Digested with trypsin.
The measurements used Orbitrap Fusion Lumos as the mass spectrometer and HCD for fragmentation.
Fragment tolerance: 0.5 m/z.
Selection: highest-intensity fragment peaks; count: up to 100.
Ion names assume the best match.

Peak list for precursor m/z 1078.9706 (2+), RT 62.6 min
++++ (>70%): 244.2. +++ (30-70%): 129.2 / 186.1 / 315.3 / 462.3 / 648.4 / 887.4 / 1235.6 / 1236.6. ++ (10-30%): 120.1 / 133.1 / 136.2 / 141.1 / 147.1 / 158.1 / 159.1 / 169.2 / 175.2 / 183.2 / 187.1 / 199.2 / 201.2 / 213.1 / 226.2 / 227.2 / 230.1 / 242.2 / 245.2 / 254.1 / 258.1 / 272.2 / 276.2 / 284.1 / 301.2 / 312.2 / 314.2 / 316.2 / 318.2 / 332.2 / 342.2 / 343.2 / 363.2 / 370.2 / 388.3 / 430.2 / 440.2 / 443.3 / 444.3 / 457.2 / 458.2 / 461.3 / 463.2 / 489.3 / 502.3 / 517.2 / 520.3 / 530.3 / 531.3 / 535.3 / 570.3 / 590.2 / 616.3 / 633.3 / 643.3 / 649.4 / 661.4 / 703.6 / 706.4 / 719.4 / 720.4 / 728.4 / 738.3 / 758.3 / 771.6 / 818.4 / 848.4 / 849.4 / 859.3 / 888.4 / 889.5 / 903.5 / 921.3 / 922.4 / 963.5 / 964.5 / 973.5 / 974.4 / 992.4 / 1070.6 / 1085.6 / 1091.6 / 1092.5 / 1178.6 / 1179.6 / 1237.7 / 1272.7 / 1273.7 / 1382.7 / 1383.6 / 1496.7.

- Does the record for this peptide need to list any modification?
  Yes, modified as follows: carbamidomethylation on C4.

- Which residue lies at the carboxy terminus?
  K (lysine).

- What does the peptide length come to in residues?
  Its length is 19 residues.

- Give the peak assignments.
  y1	147.1
y2	244.2
y3	315.3
y4	462.3
y5	648.4
y6	719.4
y7	848.4
y8	963.5
y9	1091.6
y10	1178.6
y11	1235.6
y12	1382.7
y13	1496.7
b2	186.1
b3	301.2
b4	461.3
b6	661.4
b8	922.4
y1-H2O	129.2
y2-H2O	226.2
y4-H2O	444.3
b2-NH3	169.2
b3-NH3	284.1
b5-H2O	530.3
b6-H2O	643.3
b7-NH3	758.3
a2	158.1
a5	520.3
a6	633.3
immonium F	120.1
immonium W	159.1
y4+i	463.2
y5+i	649.4
y6+i	720.4
y8+i	964.5
y10+i	1179.6
y11+i	1236.6
y12+i	1383.6

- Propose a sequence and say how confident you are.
  #1 NADC(cam)SLNFGSQDEAWFAPK [0.99]

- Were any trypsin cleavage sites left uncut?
  Missed sites: 0.

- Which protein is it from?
  Uncharacterized protein (A0A913WR30), residues 380 to 398 (other genes whose proteins hold it: 1).

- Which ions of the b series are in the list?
  b2, b3, b4, b6 and b8.

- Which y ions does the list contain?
  y1, y2, y3, y4, y5, y6, y7, y8, y9, y10, y11, y12 and y13.